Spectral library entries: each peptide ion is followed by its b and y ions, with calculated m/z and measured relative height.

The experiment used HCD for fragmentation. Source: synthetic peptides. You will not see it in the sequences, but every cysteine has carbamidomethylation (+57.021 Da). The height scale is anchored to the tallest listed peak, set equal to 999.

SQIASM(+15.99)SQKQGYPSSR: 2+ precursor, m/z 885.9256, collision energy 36
175.119	65 = y1
216.098	999 = b2
329.182	262 = b3
349.183	40 = y3
400.219	38 = b4
446.236	588 = y4
609.299	35 = y5
666.321	357 = y6
686.320	37 = y12 2+
721.838	36 = y13 2+
778.380	34 = y14 2+
794.379	236 = y7
922.474	195 = y8
1050.533	49 = y9
1137.565	256 = y10
1442.669	43 = y13

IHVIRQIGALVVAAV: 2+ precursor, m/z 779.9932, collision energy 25
189.123	38 = y2
251.150	47 = b2
260.160	35 = y3
359.229	65 = y4
494.806	145 = b9 2+
551.348	557 = b10 2+
600.882	999 = b11 2+
650.417	774 = b12 2+
685.935	809 = b13 2+
721.454	359 = b14 2+
860.547	62 = b7
988.605	61 = b9
1101.689	89 = b10
1200.758	118 = b11

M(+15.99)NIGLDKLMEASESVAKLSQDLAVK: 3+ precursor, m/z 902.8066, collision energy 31
147.113	82 = y1
159.113	16 = y3 2+
246.181	48 = y2
262.086	111 = b2
317.218	30 = y3
375.170	112 = b3
430.302	42 = y4
536.822	35 = y10 2+
629.872	22 = y12 2+
660.320	29 = b12 2+
760.420	81 = y7
768.358	19 = b14 2+
837.949	20 = y16 2+
853.410	22 = b16 2+
873.504	94 = y8
901.481	23 = b8
903.469	999 = y17 2+
960.011	28 = y18 2+
1001.599	49 = y9
1024.059	25 = y19 2+
1032.522	29 = b9
1072.636	51 = y10
1081.572	52 = y20 2+
1139.059	36 = b21 2+
1166.625	116 = y22 2+
1171.704	28 = y11